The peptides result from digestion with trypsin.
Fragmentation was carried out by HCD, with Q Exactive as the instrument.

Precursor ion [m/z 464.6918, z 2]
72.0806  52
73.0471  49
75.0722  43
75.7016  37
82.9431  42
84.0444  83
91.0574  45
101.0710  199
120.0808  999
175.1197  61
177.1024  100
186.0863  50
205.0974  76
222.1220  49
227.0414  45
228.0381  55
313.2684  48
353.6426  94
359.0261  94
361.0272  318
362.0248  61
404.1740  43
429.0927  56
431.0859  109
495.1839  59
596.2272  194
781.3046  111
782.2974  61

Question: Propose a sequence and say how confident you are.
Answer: FGQTC(cam)C(cam)R
P(correct): 99%

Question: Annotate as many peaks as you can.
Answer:
- y(1)+, 175.12
- y(3)+, 495.18
- y(4)+, 596.23
- y(6)+, 781.30
- b(2)+, 205.10
- y(5)-H2O++, 353.64
- a(2)+, 177.10
- GQ internal, 186.09
- imm Q-NH3, 84.04
- imm Q, 101.07
- imm F, 120.08